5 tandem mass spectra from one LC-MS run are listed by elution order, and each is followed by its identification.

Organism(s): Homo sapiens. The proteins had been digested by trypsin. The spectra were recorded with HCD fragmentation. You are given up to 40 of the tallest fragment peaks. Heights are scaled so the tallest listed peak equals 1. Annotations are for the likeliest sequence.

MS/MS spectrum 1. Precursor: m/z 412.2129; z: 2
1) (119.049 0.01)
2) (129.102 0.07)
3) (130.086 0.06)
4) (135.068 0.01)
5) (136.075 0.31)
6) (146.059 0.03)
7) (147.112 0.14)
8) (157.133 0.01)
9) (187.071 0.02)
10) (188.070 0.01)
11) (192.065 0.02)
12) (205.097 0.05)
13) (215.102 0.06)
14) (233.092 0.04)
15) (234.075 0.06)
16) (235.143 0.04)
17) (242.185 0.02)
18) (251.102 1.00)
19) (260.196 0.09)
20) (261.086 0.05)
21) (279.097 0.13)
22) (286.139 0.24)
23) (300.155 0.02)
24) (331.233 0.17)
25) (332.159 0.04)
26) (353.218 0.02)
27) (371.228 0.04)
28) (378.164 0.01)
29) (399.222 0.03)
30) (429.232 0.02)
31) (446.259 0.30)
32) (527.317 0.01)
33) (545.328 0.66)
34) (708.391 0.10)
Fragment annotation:
  147.112 y1 +K
  260.196 y2 +L
  331.233 y3 +A
  446.259 y4 +D
  545.328 y5 +V
  708.391 y6 +Y
  279.097 b2 +N[Deamidated]Y
  378.164 b3 +V
  129.102 y1-18
  130.086 y1-17
  242.185 y2-18
  429.232 y4-17
  527.317 y5-18
  261.086 b2-18
  251.102 a2
  187.071 int. DA
  215.102 int. VD
  286.139 int. VDA
  300.155 int. DAL
  399.222 int. VDAL
  136.075 imm Y
Suggested sequence: N[Deamidated]YVDALK
Reliability: 0.99
Error: -1.3 ppm | Bonds covered: 6 of 6

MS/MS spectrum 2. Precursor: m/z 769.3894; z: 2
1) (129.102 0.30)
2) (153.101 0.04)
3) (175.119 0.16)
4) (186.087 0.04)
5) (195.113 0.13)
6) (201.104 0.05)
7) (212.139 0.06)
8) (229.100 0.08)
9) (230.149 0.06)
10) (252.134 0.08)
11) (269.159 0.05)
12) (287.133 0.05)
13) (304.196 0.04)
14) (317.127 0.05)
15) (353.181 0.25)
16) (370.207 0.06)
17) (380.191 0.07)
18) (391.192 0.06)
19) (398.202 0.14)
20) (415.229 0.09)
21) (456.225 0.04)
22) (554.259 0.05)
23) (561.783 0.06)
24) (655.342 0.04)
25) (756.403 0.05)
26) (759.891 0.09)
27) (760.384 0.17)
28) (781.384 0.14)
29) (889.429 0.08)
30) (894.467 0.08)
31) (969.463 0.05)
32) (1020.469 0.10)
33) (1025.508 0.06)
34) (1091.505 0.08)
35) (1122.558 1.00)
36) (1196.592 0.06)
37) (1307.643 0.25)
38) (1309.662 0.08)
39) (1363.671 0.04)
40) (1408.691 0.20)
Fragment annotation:
  175.119 y1 +R
  391.192 y3 +TD
  554.259 y4 +Y
  781.384 y6 +NL
  894.467 y7 +I
  1025.508 y8 +M
  1122.558 y9 +P
  561.783 y9^2+
  1307.643 y11 +GQ
  1408.691 y12 +T
  230.149 b2 +KT
  415.229 b4 +GQ
  756.403 b7 +PMI
  212.139 b2-18
  269.159 b3-18
  398.202 b4-17
  759.891 prec-18^2+
  760.384 prec-17^2+
  186.087 int. GQ
  201.104 int. PM-28
  229.100 int. PM
  287.133 int. TGQ
  456.225 int. PMIN
Suggested sequence: KTGQPMINLYTDR picked at isotope +1
Reliability: 0.90
Bonds covered: 9 of 12

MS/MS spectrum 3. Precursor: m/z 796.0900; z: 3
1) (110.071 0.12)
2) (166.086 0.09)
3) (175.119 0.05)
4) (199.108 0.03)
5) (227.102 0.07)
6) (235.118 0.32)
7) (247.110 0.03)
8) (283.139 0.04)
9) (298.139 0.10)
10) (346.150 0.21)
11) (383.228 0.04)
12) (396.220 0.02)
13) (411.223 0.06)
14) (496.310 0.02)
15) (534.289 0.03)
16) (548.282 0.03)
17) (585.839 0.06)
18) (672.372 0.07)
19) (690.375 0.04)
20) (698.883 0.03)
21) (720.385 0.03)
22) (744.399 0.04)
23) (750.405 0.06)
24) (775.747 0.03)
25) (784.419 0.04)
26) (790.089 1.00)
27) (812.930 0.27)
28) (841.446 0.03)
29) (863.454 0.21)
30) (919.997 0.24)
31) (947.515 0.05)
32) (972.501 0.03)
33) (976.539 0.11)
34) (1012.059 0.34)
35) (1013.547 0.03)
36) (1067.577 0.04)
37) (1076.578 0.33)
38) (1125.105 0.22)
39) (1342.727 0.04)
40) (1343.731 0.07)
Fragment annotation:
  175.119 y1 +R
  585.839 y10^2+
  698.883 y12^2+ +PE
  812.930 y14^2+ +PM
  863.454 y15^2+ +T
  919.997 y16^2+ +L
  976.539 y17^2+ +I
  1012.059 y18^2+ +A
  1076.578 y19^2+ +E
  1125.105 y20^2+ +P
  750.405 y20^3+
  235.118 b2 +HP
  548.282 b5 +EAI
  690.375 y12-17^2+
  1067.577 y19-18^2+
  346.150 b3-18
  744.399 b7-18
  972.501 b9-18
  790.089 prec-18^3+
  199.108 int. TP
  227.102 int. PE
  298.139 int. PEA
  411.223 int. PEAI
  110.071 imm H
Suggested sequence: HPEAILTPMPEGLSQQQVVRR
Reliability: 0.99
Error: -4.4 ppm | Bonds covered: 10 of 20

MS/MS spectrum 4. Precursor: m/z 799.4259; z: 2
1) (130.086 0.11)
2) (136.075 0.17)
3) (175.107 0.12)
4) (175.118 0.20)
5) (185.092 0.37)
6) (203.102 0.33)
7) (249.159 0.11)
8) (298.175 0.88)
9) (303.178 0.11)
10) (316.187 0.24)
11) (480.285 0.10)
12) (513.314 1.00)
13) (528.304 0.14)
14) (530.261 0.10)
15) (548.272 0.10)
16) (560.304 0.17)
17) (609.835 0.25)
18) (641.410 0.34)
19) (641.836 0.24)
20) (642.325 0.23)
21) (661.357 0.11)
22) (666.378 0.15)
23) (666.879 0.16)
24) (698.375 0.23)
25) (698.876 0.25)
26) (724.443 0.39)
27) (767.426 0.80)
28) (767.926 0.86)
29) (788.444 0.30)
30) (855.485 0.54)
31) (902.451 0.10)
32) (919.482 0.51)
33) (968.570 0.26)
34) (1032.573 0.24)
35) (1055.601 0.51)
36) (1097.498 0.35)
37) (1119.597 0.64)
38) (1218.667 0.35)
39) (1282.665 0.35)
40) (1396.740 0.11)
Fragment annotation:
  175.118 y1 +R
  303.178 y2 +Q
  513.314 y4 +PI
  641.410 y5 +K
  788.444 y6 +M[Oxidation]
  919.482 y7 +M
  1032.573 y8 +L
  1119.597 y9 +S
  560.304 y9^2+
  1282.665 y10 +Y
  641.836 y10^2+
  698.375 y11^2+ +L
  203.102 b2 +TT
  316.187 b3 +L
  724.443 y6-64
  855.485 y7-64
  902.451 y7-17
  968.570 y8-64
  1055.601 y9-64
  528.304 y9-64^2+
  1218.667 y10-64
  609.835 y10-64^2+
  666.378 y11-64^2+
  185.092 b2-18
  298.175 b3-18
  548.272 b5-18
  661.357 b6-18
  175.107 a2
  767.426 prec-64^2+
  136.075 imm Y
  666.879 y11-64^2+ M+1
  698.876 y11^2+ M+1
  767.926 prec-64^2+ M+1
Suggested sequence: TTLYSLMM[Oxidation]KPIQR
Reliability: 0.98
Error: +0.3 ppm | Bonds covered: 10 of 12

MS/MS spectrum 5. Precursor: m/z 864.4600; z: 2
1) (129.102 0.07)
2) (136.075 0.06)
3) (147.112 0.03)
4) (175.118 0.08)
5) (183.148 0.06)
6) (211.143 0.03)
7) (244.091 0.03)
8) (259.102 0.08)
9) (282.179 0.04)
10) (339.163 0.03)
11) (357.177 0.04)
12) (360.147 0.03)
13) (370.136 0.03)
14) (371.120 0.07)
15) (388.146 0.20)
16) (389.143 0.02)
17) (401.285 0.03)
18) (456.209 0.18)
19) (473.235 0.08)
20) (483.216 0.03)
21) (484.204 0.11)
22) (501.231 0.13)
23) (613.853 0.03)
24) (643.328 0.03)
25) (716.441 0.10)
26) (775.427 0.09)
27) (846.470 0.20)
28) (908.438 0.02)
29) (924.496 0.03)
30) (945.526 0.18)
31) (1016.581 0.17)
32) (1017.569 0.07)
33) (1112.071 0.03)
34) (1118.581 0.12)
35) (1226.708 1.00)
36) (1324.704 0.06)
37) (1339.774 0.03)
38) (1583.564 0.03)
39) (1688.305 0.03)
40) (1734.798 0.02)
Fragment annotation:
  175.118 y1 +R
  401.285 y3 +LI
  775.427 y7
  846.470 y8 +A
  945.526 y9 +V
  1016.581 y10 +A
  1226.708 y12 +PL
  613.853 y12^2+
  1339.774 y13 +L
  259.102 b3 +SGN
  388.146 b4 +E
  501.231 b5 +L
  370.136 b4-18
  371.120 b4-17
  483.216 b5-18
  484.204 b5-17
  360.147 a4
  473.235 a5
  183.148 int. LP-28
  211.143 int. LP
  244.091 int. NE
  282.179 int. PLA
  339.163 int. NEL-18
  357.177 int. NEL
Suggested sequence: SGNELPLAVASTADLIR picked at isotope +1
Reliability: 0.90
Bonds covered: 9 of 16